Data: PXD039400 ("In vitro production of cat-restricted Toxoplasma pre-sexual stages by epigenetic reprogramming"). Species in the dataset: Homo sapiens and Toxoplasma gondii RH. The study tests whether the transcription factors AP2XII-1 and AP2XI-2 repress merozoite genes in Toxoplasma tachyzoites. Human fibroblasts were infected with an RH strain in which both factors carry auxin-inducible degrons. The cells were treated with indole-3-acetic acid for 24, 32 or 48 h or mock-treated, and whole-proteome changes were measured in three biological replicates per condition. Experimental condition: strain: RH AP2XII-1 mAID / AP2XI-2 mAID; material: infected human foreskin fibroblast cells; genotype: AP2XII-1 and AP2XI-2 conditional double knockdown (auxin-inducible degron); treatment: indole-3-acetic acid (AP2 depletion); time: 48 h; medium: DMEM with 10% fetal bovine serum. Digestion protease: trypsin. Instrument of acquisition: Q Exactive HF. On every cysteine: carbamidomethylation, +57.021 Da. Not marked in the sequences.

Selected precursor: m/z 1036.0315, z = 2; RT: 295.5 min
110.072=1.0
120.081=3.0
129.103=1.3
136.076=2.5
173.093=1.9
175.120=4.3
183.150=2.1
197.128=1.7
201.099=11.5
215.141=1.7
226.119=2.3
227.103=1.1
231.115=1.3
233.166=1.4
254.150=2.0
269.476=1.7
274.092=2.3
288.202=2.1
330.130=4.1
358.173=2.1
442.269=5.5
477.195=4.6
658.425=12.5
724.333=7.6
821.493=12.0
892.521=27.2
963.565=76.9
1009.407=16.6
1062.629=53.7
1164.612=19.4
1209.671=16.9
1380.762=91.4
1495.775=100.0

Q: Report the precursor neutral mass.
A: Subtract 1.00728 from the m/z and multiply the result by 2: 2070.048 Da.

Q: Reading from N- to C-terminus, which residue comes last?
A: Arginine [R].

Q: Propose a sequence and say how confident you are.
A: AEEFVDGNFVAAYGLSLIR - 99%

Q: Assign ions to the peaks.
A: 120.081 imm F, 136.076 imm Y, 173.093 a2, 175.120 y1, 288.202 y2, 330.130 b3, 477.195 b4, 658.425 y6, 821.493 y7, 892.521 y8, 963.565 y9, 1009.407 b9, 1062.629 y10, 1380.762 y13, 1495.775 y14

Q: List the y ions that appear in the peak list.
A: y1, y2, y6, y7, y8, y9, y10, y13 and y14.